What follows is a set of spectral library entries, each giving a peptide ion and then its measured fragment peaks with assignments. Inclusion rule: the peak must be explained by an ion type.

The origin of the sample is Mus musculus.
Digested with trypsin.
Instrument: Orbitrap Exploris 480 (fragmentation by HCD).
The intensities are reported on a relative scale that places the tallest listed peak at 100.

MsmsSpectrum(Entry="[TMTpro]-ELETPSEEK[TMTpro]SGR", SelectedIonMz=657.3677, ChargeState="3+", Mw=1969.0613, masses=[158.094, 175.120, 232.143, 305.217, 434.261, 547.346, 597.332, 647.855, 676.390, 768.920, 777.438, 1193.655, 1194.658, 1294.703, 1295.706, 1423.748, 1424.753], heights=[14, 40, 17, 24, 68, 37, 26, 17, 75, 18, 54, 74, 100, 23, 35, 23, 29], label=["y1-17", "y1", "y2", "intact tag", "b1", "b2", "y8^2", "y9^2", "b3", "y11^2", "b4", "y8", "y8 iso1", "y9", "y9 iso1", "y10", "y10 iso1"])
Confidence: secure, 99%

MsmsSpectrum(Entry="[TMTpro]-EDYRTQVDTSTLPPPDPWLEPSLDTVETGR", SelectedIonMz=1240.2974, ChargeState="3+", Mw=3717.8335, masses=[175.120, 310.142, 333.191, 397.227, 407.196, 526.271, 549.289, 656.335, 662.353, 750.376, 750.877, 777.380, 791.894, 792.395, 800.900, 801.401, 848.438, 848.938, 857.442, 857.944, 905.970, 906.471, 954.979, 955.480, 1003.505, 1004.007, 1074.552, 1203.596, 1311.663, 1316.681, 1317.683, 1599.815, 1600.817, 1685.882, 1686.885, 1713.876, 1714.879, 1811.904, 1812.902, 1908.955], heights=[8, 34, 10, 5, 43, 7, 19, 18, 36, 10, 11, 5, 18, 25, 31, 39, 12, 16, 21, 31, 9, 14, 24, 54, 8, 18, 63, 19, 16, 11, 14, 60, 100, 30, 42, 16, 26, 7, 13, 4], label=["y1", "internal PPD", "y3", "internal PWL", "internal PPPD", "internal PWLE", "b2", "b8^2", "y6", "b10^2", "b10^2 iso1", "y7", "b11-18^2", "b11-18^2 iso1", "b11^2", "b11^2 iso1", "b12-18^2", "b12-18^2 iso1", "b12^2", "b12^2 iso1", "b13^2", "b13^2 iso1", "y17^2", "y17^2 iso1", "y18^2", "y18^2 iso1", "y10", "y11", "b8", "y12", "y12 iso1", "y14", "y14 iso1", "a12", "a12 iso1", "b12", "b12 iso1", "y16", "y16 iso1", "y17"])
Confidence: secure, 99%

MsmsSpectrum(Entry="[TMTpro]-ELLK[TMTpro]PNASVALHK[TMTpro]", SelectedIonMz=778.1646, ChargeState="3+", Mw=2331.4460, masses=[305.216, 434.261, 451.324, 546.873, 547.346, 588.384, 652.422, 660.430, 701.468, 731.456, 731.957, 771.984, 772.507, 780.992, 816.508, 817.012, 871.578, 873.053, 873.552, 958.609, 1092.738, 1240.744, 1241.747], heights=[62, 44, 88, 54, 37, 100, 16, 33, 31, 32, 32, 13, 43, 20, 27, 46, 13, 15, 30, 15, 29, 63, 86], label=["intact tag", "b1", "y1", "b4^2", "b2", "y2", "b6^2", "b3", "y3", "b8^2", "b8^2 iso1", "b9-18^2", "y4", "b9^2", "b10^2", "b10^2 iso1", "y5", "b11^2", "b11^2 iso1", "y6", "b4", "y9", "y9 iso1"])
Confidence: secure, 99%